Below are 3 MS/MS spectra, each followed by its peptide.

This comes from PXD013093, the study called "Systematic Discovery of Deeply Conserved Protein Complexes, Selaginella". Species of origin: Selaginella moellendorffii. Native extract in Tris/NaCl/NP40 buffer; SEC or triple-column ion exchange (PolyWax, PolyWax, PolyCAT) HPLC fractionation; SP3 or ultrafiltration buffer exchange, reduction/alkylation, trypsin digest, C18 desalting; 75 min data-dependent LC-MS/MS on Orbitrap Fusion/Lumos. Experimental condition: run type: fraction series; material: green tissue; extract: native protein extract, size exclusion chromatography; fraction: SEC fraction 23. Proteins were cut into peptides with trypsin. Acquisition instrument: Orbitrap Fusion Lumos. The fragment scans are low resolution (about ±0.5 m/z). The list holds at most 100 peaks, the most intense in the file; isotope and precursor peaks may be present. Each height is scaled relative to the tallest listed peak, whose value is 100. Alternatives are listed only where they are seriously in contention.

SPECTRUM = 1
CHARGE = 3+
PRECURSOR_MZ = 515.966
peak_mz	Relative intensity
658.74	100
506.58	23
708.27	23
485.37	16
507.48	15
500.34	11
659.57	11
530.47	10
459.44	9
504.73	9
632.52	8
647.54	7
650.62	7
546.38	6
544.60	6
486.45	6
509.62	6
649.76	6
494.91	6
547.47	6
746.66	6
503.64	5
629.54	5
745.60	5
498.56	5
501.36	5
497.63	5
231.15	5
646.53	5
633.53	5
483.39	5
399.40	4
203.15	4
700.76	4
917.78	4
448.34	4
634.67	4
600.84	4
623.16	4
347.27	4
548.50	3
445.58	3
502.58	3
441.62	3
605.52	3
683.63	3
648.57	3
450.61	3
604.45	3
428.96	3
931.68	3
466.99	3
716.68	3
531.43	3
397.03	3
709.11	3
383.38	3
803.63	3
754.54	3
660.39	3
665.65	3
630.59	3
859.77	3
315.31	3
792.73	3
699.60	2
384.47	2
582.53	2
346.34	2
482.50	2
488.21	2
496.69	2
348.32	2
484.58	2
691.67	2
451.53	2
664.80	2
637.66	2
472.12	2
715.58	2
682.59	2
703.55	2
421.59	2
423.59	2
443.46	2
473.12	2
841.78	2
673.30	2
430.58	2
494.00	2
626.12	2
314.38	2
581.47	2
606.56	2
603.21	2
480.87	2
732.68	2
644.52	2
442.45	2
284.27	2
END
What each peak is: 658.74 = y12++, 708.27 = y13++, 530.47 = y5, 459.44 = y4, 629.54 = y6, 231.15 = b2, 531.43 = y5 iso1, 754.54 = b7, 630.59 = y6 iso1, 346.34 = y3
Rank 1: MVANKPIYVALAQK
Match probability: 0.99
Mods: none
Observed mass: 1544.876 Da
Order not fixed by the main ion series: A3-I7, A12-K14

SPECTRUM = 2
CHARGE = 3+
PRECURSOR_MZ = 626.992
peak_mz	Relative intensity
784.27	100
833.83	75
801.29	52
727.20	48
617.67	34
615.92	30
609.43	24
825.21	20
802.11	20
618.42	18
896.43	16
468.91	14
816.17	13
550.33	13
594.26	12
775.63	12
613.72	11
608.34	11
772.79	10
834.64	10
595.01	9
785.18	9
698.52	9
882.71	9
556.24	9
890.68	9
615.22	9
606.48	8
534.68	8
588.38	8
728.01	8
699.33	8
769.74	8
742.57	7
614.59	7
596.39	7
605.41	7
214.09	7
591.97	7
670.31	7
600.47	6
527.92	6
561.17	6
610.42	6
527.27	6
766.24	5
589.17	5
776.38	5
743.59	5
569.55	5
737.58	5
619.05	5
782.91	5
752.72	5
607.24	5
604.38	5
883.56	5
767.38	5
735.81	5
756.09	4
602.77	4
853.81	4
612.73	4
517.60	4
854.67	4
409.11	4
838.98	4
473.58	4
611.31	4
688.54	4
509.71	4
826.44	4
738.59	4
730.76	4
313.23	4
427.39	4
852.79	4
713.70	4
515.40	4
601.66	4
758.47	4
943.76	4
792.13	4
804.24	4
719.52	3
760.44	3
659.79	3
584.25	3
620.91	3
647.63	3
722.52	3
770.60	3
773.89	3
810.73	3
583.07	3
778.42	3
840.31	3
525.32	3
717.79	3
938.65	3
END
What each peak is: 784.27 = y17++, 833.83 = y18++, 727.20 = y16++, 617.67 = b13++, 468.91 = y10++, 594.26 = b7-H2O or y19+++, 698.52 = y15++, 556.24 = y18+++, 890.68 = y19++, 214.09 = b2, 313.23 = b3
Rank 1: VNVNGGAM[+15.9949]ALGHPLGATGAR
Match probability: 0.99
Mods: oxidation on M8
Observed mass: 1877.954 Da
Order not fixed by the main ion series: G6-L10, G11-P13, L14-R20

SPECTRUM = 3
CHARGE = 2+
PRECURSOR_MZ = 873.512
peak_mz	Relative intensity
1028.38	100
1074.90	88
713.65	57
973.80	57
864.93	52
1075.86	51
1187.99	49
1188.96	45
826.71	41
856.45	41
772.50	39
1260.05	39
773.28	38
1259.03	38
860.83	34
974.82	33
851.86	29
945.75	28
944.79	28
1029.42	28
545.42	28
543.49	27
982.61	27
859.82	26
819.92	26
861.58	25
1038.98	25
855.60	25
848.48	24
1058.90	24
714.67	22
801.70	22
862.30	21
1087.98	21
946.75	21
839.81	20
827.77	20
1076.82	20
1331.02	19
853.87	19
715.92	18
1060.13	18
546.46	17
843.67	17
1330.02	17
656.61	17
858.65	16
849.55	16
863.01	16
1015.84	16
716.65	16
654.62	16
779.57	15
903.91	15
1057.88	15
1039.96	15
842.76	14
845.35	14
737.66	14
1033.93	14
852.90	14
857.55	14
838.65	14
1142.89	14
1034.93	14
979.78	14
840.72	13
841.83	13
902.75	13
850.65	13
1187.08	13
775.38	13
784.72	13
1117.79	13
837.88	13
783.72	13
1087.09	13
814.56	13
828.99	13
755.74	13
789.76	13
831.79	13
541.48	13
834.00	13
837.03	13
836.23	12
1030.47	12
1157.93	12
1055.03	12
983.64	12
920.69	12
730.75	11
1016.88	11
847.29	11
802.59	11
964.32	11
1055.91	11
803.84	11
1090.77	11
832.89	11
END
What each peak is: 1074.90 = y11, 713.65 = y8, 973.80 = y10, 864.93 = precursor-H2O++, 1075.86 = y11 iso1, 1187.99 = y12, 1188.96 = y12 iso1, 826.71 = y9, 1259.03 = y13, 974.82 = y10 iso1, 543.49 = y6, 714.67 = y8 iso1, 827.77 = y9 iso1, 1330.02 = y14, 656.61 = y7, 1015.84 = b10-H2O, 654.62 = b7-H2O, 1033.93 = b10, 902.75 = b9-H2O, 541.48 = b6-H2O, 920.69 = b9, 1016.88 = b10-H2O iso1, 1090.77 = b11
Rank 1: TTLTAALTFIGIGGGKPK
Match probability: 0.99
Mods: none
Observed mass: 1745.009 Da
Order not fixed by the main ion series: T1-T4, G13-K18